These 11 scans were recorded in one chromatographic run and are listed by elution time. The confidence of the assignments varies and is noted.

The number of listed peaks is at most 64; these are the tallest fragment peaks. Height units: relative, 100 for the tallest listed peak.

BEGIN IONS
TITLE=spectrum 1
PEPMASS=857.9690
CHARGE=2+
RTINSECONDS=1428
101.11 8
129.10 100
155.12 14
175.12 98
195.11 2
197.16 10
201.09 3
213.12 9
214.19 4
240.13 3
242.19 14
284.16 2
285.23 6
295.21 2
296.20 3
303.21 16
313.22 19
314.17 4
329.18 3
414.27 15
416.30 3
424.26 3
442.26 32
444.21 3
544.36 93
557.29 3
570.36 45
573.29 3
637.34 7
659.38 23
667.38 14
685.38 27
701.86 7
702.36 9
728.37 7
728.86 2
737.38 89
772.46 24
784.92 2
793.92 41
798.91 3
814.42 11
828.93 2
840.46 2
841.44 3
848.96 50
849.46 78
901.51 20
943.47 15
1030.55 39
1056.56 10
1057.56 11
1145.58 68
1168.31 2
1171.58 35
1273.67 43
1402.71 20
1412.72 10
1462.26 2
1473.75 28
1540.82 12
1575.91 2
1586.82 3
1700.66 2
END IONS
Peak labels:
175.12 y1+
303.21 y2+
416.30 y3+
544.36 y4+
659.38 y5+
772.46 y6+
901.51 y7+
1030.55 y8+
1145.58 y9+
573.29 y9++
1273.67 y10+
637.34 y10++
1402.71 y11+
701.86 y11++
1473.75 y12+
737.38 y12++
1586.82 y13+
793.92 y13++
242.19 b2+
313.22 b3+
442.26 b4+
570.36 b5+
685.38 b6+
814.42 b7+
943.47 b8+
1056.56 b9+
1171.58 b10+
1412.72 b12+
1540.82 b13+
728.37 y12-H2O++
728.86 y12-NH3++
784.92 y13-H2O++
295.21 b3-H2O+
296.20 b3-NH3+
424.26 b4-H2O+
667.38 b6-H2O+
101.11 a1+
214.19 a2+
285.23 a3+
414.27 a4+
848.96 parent-H2O++
849.46 parent-NH3++
201.09 internal-AE
314.17 internal-IAE
329.18 internal-AEK
444.21 internal-AEKD
702.36 y11++ iso1
1057.56 b9+ iso1
Match: KIAEKDEELDQLKR
Posterior probability: 50%
Other possibilities: KIAEKDEEIDQLKR [50%]
Mass alone cannot separate the I and L versions.

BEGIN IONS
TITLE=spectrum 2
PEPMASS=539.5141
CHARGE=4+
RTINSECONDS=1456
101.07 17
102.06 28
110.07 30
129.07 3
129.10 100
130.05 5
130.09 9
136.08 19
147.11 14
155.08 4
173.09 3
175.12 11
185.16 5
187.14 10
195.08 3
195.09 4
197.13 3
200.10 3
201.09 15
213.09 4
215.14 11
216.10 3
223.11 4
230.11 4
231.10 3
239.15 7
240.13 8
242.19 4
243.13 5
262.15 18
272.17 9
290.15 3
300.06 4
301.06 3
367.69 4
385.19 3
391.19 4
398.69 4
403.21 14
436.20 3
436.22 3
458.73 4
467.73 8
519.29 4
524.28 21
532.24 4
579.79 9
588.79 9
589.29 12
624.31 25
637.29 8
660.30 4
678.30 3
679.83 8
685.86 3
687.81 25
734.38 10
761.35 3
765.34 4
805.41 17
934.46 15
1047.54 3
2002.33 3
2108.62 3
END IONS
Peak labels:
175.12 y1+
262.15 y2+
391.19 y3+
519.29 y4+
734.38 y6+
367.69 y6++
805.41 y7+
403.21 y7++
934.46 y8+
467.73 y8++
1047.54 y9+
524.28 y9++
588.79 y10++
624.31 y11++
678.30 b5+
458.73 y8-H2O++
579.79 y10-H2O++
679.83 y12-NH3++
239.15 b2-H2O+
240.13 b2-NH3+
532.24 b4-NH3+
660.30 b5-H2O+
761.35 b6-H2O+
101.07 a1+
173.09 internal-AE-CO
200.10 internal-QA
201.09 internal-AE
213.09 internal-ET-H2O
215.14 internal-EL-CO
216.10 internal-SQ
230.11 internal-TQ
231.10 internal-ET
243.13 internal-EL
102.06 Imm-E
136.08 Imm-Y
589.29 y10++ iso1
Match: QKYEETQAELEASQKESR isolated at M+1
Posterior probability: 90%
Theoretical neutral mass: 2153.0237 Da | Intensity explained: 56%

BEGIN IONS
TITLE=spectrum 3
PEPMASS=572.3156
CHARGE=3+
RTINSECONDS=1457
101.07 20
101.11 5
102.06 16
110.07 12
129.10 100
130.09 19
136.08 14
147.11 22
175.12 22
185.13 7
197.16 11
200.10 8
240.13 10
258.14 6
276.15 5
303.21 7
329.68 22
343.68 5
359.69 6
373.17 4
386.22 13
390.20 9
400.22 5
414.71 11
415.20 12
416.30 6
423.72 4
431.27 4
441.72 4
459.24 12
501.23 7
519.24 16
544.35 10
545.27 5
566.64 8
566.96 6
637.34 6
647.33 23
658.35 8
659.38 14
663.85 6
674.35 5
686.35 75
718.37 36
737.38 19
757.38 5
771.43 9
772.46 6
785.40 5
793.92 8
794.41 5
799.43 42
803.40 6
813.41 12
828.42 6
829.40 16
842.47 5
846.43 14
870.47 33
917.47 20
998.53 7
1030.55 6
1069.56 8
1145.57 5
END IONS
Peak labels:
175.12 y1+
303.21 y2+
416.30 y3+
544.35 y4+
659.38 y5+
772.46 y6+
1030.55 y8+
1145.57 y9+
637.34 y10++
737.38 y12++
793.92 y13++
101.11 a1+
566.64 parent-NH3+++
101.07 Imm-Q
102.06 Imm-E
Match: KIAEKDEELDQLKR
Posterior probability: 45%
Other possibilities: KIAEKDEEIDQLKR [45%]
Mass alone cannot separate the I and L versions.

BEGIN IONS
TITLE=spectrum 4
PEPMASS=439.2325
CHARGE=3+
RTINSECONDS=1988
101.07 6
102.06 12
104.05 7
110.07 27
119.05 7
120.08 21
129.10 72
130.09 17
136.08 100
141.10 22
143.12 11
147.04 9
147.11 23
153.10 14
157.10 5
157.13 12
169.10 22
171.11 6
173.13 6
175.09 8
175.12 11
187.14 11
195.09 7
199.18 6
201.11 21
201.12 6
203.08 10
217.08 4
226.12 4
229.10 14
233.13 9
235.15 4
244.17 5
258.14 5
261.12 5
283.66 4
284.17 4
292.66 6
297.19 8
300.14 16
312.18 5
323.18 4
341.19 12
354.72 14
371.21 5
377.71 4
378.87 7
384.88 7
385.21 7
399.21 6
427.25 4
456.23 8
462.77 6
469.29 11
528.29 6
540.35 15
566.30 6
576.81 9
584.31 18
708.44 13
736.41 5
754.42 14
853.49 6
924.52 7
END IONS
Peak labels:
147.11 y1+
284.17 y2+
341.19 y3+
469.29 y4+
235.15 y4++
584.31 y5+
292.66 y5++
754.42 y7+
377.71 y7++
853.49 y8+
427.25 y8++
924.52 y9+
462.77 y9++
528.29 y10++
576.81 y11++
384.88 y11+++
261.12 b2+
129.10 y1-H2O+
130.09 y1-NH3+
323.18 y3-H2O+
233.13 a2+
300.14 internal-PMA
399.21 internal-PMAV
456.23 internal-PMAVG
104.05 Imm-M
110.07 Imm-H
136.08 Imm-Y
385.21 y11+++ iso1
Match: YPMAVGLN[Deamidated]KGHK
Posterior probability: 99%
Theoretical neutral mass: 1314.6754 Da | Error: +0.2 ppm | Intensity explained: 55%

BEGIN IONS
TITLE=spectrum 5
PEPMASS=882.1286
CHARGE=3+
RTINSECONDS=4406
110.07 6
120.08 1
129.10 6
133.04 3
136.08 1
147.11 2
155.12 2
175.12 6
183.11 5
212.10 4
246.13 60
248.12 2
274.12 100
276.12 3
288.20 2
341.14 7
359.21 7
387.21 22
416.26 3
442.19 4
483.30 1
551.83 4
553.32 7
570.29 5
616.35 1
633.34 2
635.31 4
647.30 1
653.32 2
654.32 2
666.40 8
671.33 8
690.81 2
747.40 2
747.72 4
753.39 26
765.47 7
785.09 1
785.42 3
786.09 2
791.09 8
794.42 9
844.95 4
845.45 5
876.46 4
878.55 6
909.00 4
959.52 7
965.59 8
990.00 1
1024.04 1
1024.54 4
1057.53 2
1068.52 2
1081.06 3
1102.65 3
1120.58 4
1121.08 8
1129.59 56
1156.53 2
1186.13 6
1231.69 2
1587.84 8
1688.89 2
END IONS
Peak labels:
175.12 y1+
288.20 y2+
416.26 y3+
553.32 y4+
666.40 y5+
765.47 y6+
878.55 y7+
965.59 y8+
483.30 y8++
1102.65 y9+
551.83 y9++
1231.69 y10+
616.35 y10++
1587.84 y14+
794.42 y14++
1688.89 y15+
844.95 y15++
909.00 y16++
959.52 y17++
1024.04 y18++
1081.06 y19++
1129.59 y20++
753.39 y20+++
1186.13 y21++
791.09 y21+++
274.12 b2+
387.21 b3+
1057.53 b9+
990.00 b18++
785.42 y14-H2O++
1120.58 y20-H2O++
1121.08 y20-NH3++
133.04 a1+
246.13 a2+
359.21 a3+
876.46 parent-NH3+++
212.10 internal-PN
341.14 internal-PNE
442.19 internal-PNET
570.29 internal-PNETK
671.33 internal-PNETKT
110.07 Imm-H
845.45 y15++ iso1
Match: C[Carbamidomethyl]IIPNETKTPGAMEHSLVLHQLR
Posterior probability: 99%
Theoretical neutral mass: 2643.3625 Da | Error: +0.6 ppm | Intensity explained: 89%

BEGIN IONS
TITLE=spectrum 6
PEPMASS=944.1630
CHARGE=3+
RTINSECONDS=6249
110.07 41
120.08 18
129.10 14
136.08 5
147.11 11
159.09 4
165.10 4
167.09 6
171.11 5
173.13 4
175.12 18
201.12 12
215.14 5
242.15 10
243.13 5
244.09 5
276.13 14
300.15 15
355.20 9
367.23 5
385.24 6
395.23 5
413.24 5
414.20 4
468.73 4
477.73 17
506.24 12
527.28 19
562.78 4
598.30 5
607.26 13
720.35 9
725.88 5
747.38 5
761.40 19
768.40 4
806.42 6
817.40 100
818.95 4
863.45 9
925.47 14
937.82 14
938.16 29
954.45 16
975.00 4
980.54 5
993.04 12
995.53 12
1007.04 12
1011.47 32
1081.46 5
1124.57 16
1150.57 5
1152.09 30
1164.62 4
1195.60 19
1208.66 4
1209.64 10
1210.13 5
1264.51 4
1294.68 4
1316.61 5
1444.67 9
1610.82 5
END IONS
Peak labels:
175.12 y1+
607.26 y6+
720.35 y7+
817.40 y8+
954.45 y9+
477.73 y9++
1011.47 y10+
506.24 y10++
1124.57 y11+
562.78 y11++
1195.60 y12+
598.30 y12++
747.38 y16++
925.47 y19++
975.00 y20++
1152.09 y23++
243.13 b2+
300.15 b3+
413.24 b4+
527.28 b5+
980.54 b9+
725.88 b14++
761.40 b15++
1007.04 b20++
468.73 y9-H2O++
395.23 b4-H2O+
215.14 a2+
385.24 a4+
937.82 parent-H2O+++
938.16 parent-NH3+++
171.11 internal-LG
242.15 internal-GAI
244.09 internal-EGG
355.20 internal-PEK
414.20 internal-NIEG
110.07 Imm-H
Match: ELGLNPEKVNIEGGAIALGHPLGASGC[Carbamidomethyl]R isolated at M+1
Posterior probability: 90%
Theoretical neutral mass: 2828.4603 Da | Intensity explained: 73%

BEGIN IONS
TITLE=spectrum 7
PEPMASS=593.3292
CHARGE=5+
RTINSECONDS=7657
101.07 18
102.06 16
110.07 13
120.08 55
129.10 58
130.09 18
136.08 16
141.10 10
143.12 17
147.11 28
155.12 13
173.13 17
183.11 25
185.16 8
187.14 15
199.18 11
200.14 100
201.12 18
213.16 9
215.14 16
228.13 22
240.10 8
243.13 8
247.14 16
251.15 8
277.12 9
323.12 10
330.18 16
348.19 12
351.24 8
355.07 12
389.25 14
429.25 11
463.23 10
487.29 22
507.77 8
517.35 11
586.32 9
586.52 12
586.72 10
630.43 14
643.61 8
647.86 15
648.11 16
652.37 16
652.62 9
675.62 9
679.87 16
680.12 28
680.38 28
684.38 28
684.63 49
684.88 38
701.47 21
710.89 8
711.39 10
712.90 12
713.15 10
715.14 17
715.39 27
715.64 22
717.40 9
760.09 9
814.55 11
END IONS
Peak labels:
147.11 y1+
389.25 y4+
517.35 y5+
630.43 y6+
701.47 y7+
351.24 y7++
814.55 y8+
228.13 b2+
129.10 y1-H2O+
130.09 y1-NH3+
684.88 y13-H2O++
200.14 a2+
101.07 Imm-Q
102.06 Imm-E
110.07 Imm-H
Match: NLEQTVKDLQHRLDEAEQLALKGGKK isolated at M+1
Posterior probability: 90%
Theoretical neutral mass: 2960.6043 Da | Intensity explained: 34%

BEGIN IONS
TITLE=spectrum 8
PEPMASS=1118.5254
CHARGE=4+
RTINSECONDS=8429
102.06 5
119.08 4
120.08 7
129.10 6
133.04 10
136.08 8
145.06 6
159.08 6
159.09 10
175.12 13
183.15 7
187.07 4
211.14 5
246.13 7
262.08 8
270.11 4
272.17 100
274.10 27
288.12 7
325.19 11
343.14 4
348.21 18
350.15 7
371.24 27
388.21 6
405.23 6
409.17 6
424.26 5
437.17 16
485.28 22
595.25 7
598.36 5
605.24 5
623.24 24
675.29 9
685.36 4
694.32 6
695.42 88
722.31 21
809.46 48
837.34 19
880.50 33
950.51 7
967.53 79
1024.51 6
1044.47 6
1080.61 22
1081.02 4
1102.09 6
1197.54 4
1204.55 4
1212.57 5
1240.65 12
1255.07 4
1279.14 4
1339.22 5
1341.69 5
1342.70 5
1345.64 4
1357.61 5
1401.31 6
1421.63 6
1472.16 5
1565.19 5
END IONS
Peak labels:
175.12 y1+
272.17 y2+
371.24 y3+
485.28 y4+
598.36 y5+
695.42 y6+
348.21 y6++
809.46 y7+
405.23 y7++
880.50 y8+
967.53 y9+
1080.61 y10+
1240.65 y11+
1341.69 y12+
145.06 b2+
274.10 b3+
437.17 b4+
623.24 b5+
722.31 b6+
837.34 b7+
1081.02 b19++
1421.63 b24++
1472.16 b25++
1565.19 b27++
950.51 y9-NH3+
605.24 b5-H2O+
409.17 a4+
595.25 a5+
694.32 a6+
159.08 internal-TG
183.15 internal-PL-CO
187.07 internal-GE
211.14 internal-PL
262.08 internal-TC[Carbamidomethyl]
270.11 internal-ETG-H2O
288.12 internal-ETG
325.19 internal-NPL
350.15 internal-YW
424.26 internal-PLNV
102.06 Imm-E
120.08 Imm-F
133.04 Imm-C(cam)
136.08 Imm-Y
159.09 Imm-W
1342.70 y12+ iso1
Match: SGEYWVDPNQGC[Carbamidomethyl]KLDAIKVFC[Carbamidomethyl]NMETGETC[Carbamidomethyl]ISANPLNVPR isolated at M+1
Posterior probability: 90%
Theoretical neutral mass: 4469.0549 Da | Intensity explained: 88%

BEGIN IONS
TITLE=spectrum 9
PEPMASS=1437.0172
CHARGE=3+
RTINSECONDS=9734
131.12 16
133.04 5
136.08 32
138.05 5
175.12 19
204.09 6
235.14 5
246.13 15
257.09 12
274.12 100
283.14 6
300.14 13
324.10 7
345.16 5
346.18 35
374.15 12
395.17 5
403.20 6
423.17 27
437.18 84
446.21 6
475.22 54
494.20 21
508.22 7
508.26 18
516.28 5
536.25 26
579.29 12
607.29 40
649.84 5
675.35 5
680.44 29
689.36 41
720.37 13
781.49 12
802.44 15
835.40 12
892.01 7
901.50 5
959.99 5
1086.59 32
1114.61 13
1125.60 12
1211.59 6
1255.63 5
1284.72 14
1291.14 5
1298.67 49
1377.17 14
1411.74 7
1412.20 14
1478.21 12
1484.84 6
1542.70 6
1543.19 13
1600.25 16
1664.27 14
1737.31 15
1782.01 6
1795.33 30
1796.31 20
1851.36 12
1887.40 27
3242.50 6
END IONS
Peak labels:
175.12 y1+
475.22 y4+
689.36 y6+
802.44 y7+
901.50 y8+
1086.59 y10+
1298.67 y12+
649.84 y12++
1411.74 y13+
959.99 y17++
1211.59 y22++
1412.20 y27++
1737.31 y32++
1851.36 y34++
274.12 b2+
437.18 b3+
536.25 b4+
607.29 b5+
720.37 b6+
835.40 b7+
246.13 a2+
508.26 a4+
579.29 a5+
324.10 internal-C[Carbamidomethyl]Y
423.17 internal-C[Carbamidomethyl]YV
494.20 internal-C[Carbamidomethyl]YVA
133.04 Imm-C(cam)
136.08 Imm-Y
Match: LC[Carbamidomethyl]YVALDFENEMATAASSSSLEKSYELPDGQVITIGNER isolated at M+1
Posterior probability: 80%
Other possibilities: LC[Carbamidomethyl]YVALDFEN[Deamidated]EMATAASSSSLEKSYELPDGQVITIGNER [10%]
A deamidated peptide is hard to tell from a heavier isotope of the unmodified one.

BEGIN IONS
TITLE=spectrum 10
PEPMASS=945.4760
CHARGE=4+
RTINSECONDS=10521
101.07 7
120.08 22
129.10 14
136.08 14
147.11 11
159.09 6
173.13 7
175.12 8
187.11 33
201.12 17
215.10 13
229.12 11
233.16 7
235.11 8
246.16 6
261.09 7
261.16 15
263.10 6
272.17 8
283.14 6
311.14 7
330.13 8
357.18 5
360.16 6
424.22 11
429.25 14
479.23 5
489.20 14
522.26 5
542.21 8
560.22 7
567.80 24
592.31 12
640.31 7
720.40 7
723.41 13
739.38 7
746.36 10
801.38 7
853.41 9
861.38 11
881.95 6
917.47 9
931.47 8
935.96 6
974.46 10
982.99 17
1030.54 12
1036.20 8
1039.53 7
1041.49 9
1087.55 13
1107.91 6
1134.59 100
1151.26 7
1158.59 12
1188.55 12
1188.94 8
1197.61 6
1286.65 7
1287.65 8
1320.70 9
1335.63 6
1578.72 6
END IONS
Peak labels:
175.12 y1+
723.41 y13++
881.95 y16++
917.47 y17++
982.99 y18++
1039.53 y19++
1036.20 y27+++
1188.94 y31+++
215.10 b2+
330.13 b3+
560.22 b5+
1030.54 y19-H2O++
1287.65 y23-H2O++
542.21 b5-H2O+
1041.49 b9-H2O+
187.11 a2+
101.07 Imm-Q
120.08 Imm-F
159.09 Imm-W
Match: DVDETISWIKEKEQLMASDDFGRDLASVQALLR
Posterior probability: 90%
Theoretical neutral mass: 3777.8884 Da | Error: -3.6 ppm | Intensity explained: 29%

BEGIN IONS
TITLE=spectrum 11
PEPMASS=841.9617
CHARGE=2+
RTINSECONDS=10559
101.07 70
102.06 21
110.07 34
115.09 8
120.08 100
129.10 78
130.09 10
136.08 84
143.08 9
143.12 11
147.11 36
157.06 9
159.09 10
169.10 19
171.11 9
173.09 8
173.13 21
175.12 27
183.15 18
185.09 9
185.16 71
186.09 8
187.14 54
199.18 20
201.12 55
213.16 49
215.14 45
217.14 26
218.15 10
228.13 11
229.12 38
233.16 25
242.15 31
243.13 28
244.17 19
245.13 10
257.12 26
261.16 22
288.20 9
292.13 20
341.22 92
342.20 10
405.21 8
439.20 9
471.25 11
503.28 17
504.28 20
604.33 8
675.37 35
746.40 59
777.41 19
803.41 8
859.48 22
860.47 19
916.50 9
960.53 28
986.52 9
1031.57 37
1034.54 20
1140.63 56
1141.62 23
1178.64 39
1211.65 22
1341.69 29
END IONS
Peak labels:
147.11 y1+
218.15 y2+
503.28 y5+
604.33 y6+
675.37 y7+
746.40 y8+
859.48 y9+
960.53 y10+
1031.57 y11+
1178.64 y12+
1341.69 y13+
213.16 b2+
341.22 b3+
504.28 b4+
129.10 y1-H2O+
130.09 y1-NH3+
201.12 y2-NH3+
185.16 a2+
115.09 internal-AA-CO
143.08 internal-AA
173.09 internal-AT
187.14 internal-TI-CO
215.14 internal-TI
229.12 internal-DL
242.15 internal-IQ
292.13 internal-QY
405.21 internal-IQY
439.20 internal-QYF
101.07 Imm-Q
120.08 Imm-F
136.08 Imm-Y
Match: VIQYFATIAATGDLAK isolated at M+1
Posterior probability: 90%
Theoretical neutral mass: 1680.9087 Da | Intensity explained: 66%

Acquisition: The sample is from Homo sapiens. Recorded for this sample: method: strong cation exchange fractionation; extract: strong cation exchange peptide fraction; fraction: SCX fraction X. The digestion used trypsin. Note that fragmentation was by HCD.